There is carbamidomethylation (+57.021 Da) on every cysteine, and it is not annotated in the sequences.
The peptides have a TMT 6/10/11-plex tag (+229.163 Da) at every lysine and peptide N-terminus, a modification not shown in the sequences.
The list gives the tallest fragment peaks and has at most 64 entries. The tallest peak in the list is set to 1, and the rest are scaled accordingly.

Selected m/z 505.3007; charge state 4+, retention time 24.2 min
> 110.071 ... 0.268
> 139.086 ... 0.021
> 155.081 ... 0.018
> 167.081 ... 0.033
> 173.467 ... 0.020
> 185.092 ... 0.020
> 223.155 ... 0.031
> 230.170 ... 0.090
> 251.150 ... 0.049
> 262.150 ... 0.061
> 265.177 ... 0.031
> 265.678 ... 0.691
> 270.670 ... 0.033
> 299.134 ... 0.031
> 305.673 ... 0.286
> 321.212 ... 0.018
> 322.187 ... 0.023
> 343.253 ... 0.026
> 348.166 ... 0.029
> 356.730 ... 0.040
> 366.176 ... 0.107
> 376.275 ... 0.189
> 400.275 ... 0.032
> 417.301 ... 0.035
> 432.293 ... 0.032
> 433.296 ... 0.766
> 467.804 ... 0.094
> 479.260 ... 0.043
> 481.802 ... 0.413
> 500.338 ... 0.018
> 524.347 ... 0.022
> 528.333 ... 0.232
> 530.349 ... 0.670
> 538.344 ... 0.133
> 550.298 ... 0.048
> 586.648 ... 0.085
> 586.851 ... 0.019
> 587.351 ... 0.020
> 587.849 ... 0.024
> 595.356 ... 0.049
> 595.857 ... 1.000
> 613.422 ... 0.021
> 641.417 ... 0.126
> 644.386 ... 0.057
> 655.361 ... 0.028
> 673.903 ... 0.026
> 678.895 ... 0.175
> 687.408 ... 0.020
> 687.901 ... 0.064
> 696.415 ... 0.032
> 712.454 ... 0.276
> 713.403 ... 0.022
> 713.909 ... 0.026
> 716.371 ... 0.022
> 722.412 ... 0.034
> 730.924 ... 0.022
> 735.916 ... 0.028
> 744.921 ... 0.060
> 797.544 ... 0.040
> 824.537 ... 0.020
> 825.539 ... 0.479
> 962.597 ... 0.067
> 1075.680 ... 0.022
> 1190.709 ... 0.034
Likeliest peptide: LGQIALHIDPSNPGK
Confidence: secure
Modified residues: only the fixed ones
Theoretical neutral mass: 2017.1726 Da
Share of listed intensity explained: 85%
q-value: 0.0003
From protein: fumarate reductase (NADH) (CTHT_0054940, G0SBV6)
Species: Chaetomium thermophilum
Neutral mass: 2017.174 Da
Peak annotations:
110.071  imm. H
155.081  internal PG
167.081  internal PS-18
185.092  internal PS
223.155  internal LH-28
230.170  cleaved tag
251.150  internal LH
265.678  y3^2
299.134  internal PSN
322.187  internal ALH
343.253  b1
366.176  internal HID
376.275  y1
400.275  b2
433.296  y2
479.260  internal LHID
481.802  b7^2
500.338  a3
528.333  b3
530.349  y3
538.344  b8^2
586.851  b9-18^2
587.351  b9-18^2+i
587.849  b9-18^2+2i
595.857  b9^2
613.422  a4
641.417  b4
644.386  y4
678.895  b11-18^2
687.901  b11^2
712.454  b5
735.916  b12-18^2
744.921  b12^2
797.544  a6
825.539  b6
962.597  b7
1075.680  b8
1190.709  b9

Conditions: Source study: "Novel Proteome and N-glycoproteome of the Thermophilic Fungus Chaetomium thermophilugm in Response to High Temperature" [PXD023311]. Sample species: Thermochaetoides thermophila. Protein cleavage by trypsin. Instrument: Q Exactive Plus (fragmentation by HCD).